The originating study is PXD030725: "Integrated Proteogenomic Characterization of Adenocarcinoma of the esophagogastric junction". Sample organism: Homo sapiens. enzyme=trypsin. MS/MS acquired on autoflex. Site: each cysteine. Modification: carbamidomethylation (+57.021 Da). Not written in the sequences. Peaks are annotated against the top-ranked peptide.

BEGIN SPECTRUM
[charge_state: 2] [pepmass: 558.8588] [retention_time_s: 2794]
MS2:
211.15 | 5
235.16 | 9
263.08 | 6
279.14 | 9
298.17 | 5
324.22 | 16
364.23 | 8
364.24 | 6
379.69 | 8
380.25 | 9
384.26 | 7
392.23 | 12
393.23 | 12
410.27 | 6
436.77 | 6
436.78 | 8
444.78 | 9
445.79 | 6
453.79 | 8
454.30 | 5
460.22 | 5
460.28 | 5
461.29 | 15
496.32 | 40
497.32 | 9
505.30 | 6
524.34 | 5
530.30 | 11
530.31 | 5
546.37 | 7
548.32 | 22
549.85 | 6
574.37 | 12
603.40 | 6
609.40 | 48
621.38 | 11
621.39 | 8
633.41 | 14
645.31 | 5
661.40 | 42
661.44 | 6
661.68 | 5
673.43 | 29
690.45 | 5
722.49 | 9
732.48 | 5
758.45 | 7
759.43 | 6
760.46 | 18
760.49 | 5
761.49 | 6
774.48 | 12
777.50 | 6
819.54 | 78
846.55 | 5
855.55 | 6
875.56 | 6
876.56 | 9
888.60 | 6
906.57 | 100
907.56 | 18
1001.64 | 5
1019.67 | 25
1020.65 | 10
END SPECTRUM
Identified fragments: y8 906.57, y7 819.54, y5 609.40, y4 496.32, PILHIV internal 673.43, y9 1019.67, PILH internal 461.29, PILHI internal 574.37, y6 722.49, y8-18^2 444.78, b6 621.39, y8^2 453.79, b7 758.45, y7^2 410.27, precursor-18^2 549.85, y9-18 1001.64, b2 211.15
Sequence: PLSPILHIVK
Est. probability: 99%
Runners-up: none
Molecular formula: C54H93N13O12
Mass error: -3.2 ppm
Matched intensity: 49%
Cleavages seen: 7 of 9
Source protein: Protein transport protein Sec24B (SEC24B, O95487)
Protein positions: 1222-1231
Residues the ladder does not order: I8-K10